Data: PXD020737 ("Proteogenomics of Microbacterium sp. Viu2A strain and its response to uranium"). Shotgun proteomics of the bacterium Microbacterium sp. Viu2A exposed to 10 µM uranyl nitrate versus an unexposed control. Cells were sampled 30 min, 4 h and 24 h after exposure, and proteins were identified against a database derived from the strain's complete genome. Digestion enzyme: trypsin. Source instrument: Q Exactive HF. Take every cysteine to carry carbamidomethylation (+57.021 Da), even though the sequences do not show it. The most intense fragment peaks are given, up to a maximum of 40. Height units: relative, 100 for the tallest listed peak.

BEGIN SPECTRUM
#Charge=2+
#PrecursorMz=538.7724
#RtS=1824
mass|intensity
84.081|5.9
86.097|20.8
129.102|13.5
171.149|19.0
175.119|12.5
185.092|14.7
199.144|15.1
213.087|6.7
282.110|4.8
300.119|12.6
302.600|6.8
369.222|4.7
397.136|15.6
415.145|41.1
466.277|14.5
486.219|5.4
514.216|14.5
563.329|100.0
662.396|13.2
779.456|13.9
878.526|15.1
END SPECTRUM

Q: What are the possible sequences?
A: {"DPSDVPPPPR": "very high"}

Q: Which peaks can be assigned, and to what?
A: y1 = 175.119, a2 = 185.092, b2 = 213.087, b3-H2O = 282.110, b3 = 300.119, y3 = 369.222, b4-H2O = 397.136, b4 = 415.145, y4 = 466.277, a5 = 486.219, b5 = 514.216, y5 = 563.329, y6 = 662.396

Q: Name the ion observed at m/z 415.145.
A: m/z 415.145 is labelled b4, which refers to the first 4 residues (DPSD), charge 1+.

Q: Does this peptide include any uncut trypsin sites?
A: No, none.

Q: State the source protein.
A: ABC transporter permease (PWF71_05520, A0AAJ5VD76, Microbacterium maritypicum), residues 30 to 39; the same sequence is also encoded elsewhere (other genes: 2).

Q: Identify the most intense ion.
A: m/z 563.329 is labelled y5, which refers to the last 5 residues (PPPPR), charge 1+.